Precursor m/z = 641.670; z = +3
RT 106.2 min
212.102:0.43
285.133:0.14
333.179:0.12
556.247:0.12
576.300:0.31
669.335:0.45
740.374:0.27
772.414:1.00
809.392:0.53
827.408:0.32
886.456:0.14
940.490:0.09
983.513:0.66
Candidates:
1. HFVDGLASLPNPVGSVADK (0.99)
Mods: none
Formula: C86H135N23O27
Bond coverage: 10 of 18
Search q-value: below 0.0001
Source protein: Amine oxidase domain-containing protein (CHLRE_12g560900v5, A0A2K3D5G7)
Organism: Chlamydomonas reinhardtii
Neutral mass: 1921.988 Da
Order not shown by the fragments: H1-F2, V3-G5, P12-V13, G14-V16, A17-K19
Explained peaks: 333.179 -> y3, 576.300 -> y6, 772.414 -> y8, 886.456 -> y9, 983.513 -> y10, 285.133 -> b2, 556.247 -> b5, 669.335 -> b6, 740.374 -> b7, 827.408 -> b8, 940.490 -> b9, 809.392 -> b8-H2O, 212.102 -> int PN

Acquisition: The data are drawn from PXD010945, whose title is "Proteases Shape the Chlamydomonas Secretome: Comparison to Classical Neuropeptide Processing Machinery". This sample is of Chlamydomonas reinhardtii origin. Soluble mating secretome separated by SDS-PAGE, gel slices in-gel digested with trypsin; nanoUPLC C18 reversed-phase, 3-35% acetonitrile gradient, Orbitrap Fusion DDA; Mascot search. The sample: material: soluble secretome of mating gametes; extract: SDS-PAGE gel slice, tryptic digest. Proteolysis was carried out with trypsin. MS/MS acquired on Orbitrap Fusion.